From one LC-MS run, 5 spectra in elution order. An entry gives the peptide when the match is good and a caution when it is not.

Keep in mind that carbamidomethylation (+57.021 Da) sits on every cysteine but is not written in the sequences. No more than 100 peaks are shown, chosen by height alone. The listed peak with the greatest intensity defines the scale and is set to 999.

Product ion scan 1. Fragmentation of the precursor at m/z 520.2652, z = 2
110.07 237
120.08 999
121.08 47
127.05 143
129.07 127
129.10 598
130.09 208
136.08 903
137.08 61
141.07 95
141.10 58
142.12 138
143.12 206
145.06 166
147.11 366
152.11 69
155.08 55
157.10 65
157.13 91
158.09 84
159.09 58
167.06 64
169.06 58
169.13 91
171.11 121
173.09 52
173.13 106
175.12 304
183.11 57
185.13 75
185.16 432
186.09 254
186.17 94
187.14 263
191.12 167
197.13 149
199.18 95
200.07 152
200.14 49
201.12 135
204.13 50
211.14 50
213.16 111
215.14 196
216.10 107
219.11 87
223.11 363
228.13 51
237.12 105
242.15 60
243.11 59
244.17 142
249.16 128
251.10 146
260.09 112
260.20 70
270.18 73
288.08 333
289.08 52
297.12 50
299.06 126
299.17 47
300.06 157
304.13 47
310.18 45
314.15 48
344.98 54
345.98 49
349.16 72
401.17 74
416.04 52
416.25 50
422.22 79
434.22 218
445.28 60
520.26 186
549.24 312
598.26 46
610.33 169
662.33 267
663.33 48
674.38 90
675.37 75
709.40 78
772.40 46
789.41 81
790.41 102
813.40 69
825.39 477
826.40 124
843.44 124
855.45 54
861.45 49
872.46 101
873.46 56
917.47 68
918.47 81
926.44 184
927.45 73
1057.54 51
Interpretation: LTYLDMQR
Chance of being right: 0.98
Theoretical neutral mass: 1038.5168 Da
Precursor mass error: -0.9 ppm
Share of listed intensity explained: 27%
Order not shown by the fragments: M6-Q7
Fragment annotation: immonium Y (136.08), y6 (825.39), y4 (549.24), y1 (175.12), y5 (662.33), a2 (187.14), y3 (434.22), b2 (215.14), prec++ (520.26), y7 (926.44), b2-H2O (197.13), y6 isotope (826.40), y1-NH3 (158.09), y7 isotope (927.45), immonium Y isotope (137.08), y5 isotope (663.33)

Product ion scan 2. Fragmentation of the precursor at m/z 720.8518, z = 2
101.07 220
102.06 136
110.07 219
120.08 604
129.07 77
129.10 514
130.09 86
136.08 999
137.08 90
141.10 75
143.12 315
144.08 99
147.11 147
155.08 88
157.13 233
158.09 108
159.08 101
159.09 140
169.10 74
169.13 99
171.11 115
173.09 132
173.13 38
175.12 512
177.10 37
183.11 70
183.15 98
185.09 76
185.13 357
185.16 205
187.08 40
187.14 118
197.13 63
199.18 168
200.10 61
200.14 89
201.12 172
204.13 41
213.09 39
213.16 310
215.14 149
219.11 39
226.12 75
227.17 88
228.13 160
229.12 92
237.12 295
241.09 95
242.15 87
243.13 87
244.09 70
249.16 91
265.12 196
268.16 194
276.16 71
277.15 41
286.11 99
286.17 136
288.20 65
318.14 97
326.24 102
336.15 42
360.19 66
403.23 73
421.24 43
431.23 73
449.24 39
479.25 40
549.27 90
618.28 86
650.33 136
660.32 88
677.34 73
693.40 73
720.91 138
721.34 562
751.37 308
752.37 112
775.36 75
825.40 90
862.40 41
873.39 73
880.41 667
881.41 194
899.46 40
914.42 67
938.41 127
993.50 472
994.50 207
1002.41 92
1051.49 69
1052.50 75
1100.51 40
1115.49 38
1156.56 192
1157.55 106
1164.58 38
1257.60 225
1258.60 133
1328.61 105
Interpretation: not identified

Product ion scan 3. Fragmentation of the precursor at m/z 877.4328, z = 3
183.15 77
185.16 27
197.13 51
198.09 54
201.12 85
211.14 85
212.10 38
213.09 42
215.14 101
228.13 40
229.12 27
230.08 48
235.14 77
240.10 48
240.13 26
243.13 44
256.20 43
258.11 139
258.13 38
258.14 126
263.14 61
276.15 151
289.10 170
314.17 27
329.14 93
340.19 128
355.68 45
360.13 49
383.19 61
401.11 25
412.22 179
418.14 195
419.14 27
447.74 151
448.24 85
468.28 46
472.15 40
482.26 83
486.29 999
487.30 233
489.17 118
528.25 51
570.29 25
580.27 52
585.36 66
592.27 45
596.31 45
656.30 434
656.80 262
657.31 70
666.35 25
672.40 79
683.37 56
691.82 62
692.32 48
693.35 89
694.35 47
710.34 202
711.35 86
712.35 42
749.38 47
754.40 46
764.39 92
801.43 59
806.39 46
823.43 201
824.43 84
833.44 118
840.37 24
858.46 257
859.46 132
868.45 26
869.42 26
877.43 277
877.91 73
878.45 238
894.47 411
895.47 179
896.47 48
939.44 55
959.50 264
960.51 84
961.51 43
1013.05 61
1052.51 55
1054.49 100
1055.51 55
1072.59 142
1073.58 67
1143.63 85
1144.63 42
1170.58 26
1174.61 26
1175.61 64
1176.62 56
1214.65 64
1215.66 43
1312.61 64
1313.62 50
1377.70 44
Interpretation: unknown

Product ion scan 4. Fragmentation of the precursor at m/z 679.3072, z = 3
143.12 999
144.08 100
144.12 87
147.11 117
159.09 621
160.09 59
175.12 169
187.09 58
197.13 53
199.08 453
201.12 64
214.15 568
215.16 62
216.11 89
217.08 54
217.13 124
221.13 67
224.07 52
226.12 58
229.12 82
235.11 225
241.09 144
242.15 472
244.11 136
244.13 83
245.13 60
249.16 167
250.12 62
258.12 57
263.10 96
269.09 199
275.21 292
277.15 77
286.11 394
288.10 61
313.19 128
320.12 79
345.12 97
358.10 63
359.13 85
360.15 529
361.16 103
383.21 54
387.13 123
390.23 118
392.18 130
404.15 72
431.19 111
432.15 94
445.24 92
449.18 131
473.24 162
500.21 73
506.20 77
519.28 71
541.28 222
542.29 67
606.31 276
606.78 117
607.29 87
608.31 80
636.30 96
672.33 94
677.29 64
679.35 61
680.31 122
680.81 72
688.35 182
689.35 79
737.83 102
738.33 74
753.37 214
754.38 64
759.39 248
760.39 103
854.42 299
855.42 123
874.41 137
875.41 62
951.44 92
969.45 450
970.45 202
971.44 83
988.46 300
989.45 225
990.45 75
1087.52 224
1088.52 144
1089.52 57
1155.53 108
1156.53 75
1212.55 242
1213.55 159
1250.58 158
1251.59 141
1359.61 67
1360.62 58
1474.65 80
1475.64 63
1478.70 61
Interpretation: no confident match

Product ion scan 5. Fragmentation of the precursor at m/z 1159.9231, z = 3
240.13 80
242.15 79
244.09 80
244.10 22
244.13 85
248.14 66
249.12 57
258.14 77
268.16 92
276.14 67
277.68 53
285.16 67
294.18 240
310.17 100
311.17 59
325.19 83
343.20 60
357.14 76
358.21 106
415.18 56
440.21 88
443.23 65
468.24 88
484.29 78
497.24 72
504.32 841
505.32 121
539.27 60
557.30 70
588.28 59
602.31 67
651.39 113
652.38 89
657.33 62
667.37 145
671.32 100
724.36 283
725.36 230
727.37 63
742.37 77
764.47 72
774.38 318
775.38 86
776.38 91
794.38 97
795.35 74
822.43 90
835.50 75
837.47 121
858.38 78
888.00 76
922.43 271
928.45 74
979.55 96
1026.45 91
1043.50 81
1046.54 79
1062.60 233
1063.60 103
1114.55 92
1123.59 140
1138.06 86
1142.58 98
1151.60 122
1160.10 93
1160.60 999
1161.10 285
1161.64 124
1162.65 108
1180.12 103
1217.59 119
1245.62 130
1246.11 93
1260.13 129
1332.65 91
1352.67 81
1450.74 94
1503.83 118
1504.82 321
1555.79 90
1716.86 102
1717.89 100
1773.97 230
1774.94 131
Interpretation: none found

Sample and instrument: Taxon: Phaeodactylum tricornutum. Recorded for this sample: material: cells. The peptides come from proteins digested with trypsin. What were the spectra measured on? Q Exactive Plus.